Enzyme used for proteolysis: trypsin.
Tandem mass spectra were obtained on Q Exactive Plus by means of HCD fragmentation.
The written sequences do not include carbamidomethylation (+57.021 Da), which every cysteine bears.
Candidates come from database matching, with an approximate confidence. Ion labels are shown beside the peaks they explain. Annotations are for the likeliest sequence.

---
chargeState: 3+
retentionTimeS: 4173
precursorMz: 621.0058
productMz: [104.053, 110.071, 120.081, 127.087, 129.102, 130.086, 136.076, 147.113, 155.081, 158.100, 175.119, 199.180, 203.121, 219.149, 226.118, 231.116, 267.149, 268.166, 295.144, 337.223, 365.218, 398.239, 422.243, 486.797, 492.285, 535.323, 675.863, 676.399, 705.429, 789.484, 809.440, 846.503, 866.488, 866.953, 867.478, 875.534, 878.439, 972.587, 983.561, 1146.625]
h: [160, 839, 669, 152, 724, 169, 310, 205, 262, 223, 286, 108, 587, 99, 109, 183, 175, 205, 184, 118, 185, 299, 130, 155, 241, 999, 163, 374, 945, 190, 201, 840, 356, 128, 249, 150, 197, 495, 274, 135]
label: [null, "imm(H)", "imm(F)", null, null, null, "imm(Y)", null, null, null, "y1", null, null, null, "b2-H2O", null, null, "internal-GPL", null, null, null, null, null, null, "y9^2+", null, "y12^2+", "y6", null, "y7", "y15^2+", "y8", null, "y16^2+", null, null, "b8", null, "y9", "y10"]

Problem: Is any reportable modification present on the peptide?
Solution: No, nothing to report.

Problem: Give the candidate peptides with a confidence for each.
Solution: KDGPLGFYHGLSSTLLR (99%)

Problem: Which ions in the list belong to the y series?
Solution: y1, y6, y7, y8, y9, y10, y12, y15 and y16.